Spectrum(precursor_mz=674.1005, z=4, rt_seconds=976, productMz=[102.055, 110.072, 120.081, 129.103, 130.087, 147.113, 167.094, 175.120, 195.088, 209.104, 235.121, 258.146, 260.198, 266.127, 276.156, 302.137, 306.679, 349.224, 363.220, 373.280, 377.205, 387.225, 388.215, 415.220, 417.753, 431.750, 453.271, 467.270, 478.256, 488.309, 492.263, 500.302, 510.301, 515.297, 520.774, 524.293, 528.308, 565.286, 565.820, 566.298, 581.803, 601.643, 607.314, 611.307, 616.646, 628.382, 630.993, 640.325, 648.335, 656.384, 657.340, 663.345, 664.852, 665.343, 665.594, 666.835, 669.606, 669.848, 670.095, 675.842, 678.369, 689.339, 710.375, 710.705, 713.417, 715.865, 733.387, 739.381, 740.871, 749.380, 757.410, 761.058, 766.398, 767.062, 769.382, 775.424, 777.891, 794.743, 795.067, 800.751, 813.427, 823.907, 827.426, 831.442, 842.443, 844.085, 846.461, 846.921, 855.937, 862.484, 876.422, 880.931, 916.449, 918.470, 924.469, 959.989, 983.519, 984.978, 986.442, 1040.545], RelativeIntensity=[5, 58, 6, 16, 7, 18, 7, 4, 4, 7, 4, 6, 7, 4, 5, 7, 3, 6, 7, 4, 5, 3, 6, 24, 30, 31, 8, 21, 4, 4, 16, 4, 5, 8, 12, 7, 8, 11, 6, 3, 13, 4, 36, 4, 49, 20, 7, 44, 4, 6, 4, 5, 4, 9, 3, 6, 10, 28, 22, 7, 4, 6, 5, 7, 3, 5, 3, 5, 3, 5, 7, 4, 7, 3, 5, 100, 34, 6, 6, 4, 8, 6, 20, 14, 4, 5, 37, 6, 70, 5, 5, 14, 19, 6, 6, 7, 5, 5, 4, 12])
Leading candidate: KRTEIPHANDTSFGVGHAPLSTTEK, high
PTMs: none
Monoisotopic mass: 2692.3569 Da
Explained intensity: 77%
Bonds covered: 21 of 24
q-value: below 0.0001
From protein: S-adenosylmethionine synthase (mat, P0CW63)
Position in protein: 154-178
Protein's organism: Methanococcus maripaludis
Precursor neutral mass: 2692.373 Da
Stretches of unproven order: K1-E4
Ions assigned:
mz,ion
102.055,immonium E
110.072,immonium H
120.081,immonium F
129.103,y1-H2O
130.087,y1-NH3
147.113,y1
167.094,internal GH-CO
195.088,internal GH
209.104,internal HA
235.121,internal PH
258.146,y2-H2O
266.127,internal GHA
276.156,y2
363.220,b6++
377.205,y3
388.215,y7++
415.220,y8-NH3++
431.750,b7++
467.270,b8++
478.256,y4
492.263,y9++
515.297,b4
520.774,y10++
524.293,b9++
565.286,y5
581.803,b10++
611.307,y18+++
616.646,b17+++
628.382,b5
640.325,b18+++
663.345,y13-H2O++
666.835,b12-H2O++
669.848,parent-NH3++++
670.095,parent-NH3++++ 13C
675.842,b12++
678.369,y6
689.339,y20+++
710.375,b20+++
710.705,b20+++ 13C
715.865,y14++
739.381,b21+++
740.871,b13-NH3++
749.380,b13++
757.410,y7-H2O
766.398,y15++
769.382,b14-NH3++
775.424,y7
777.891,b14++
823.907,y16++
827.426,b15++
846.461,y8
846.921,b16-H2O++
855.937,b16++
862.484,b7
880.931,y17++
916.449,y18++
924.469,b17++
959.989,b18++
983.519,y9
984.978,y19++
1040.545,y10

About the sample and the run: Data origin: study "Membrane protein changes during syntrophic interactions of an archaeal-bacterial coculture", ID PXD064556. Species in the dataset: Nitratidesulfovibrio vulgaris str. Hildenborough and Methanococcus maripaludis S2. Sample conditions: material: whole cells; medium: CCMA medium, anaerobic, 37 °C; time: stationary phase. The proteins underwent trypsin digestion. Spectra were acquired by HCD fragmentation; the instrument was Orbitrap Exploris 480.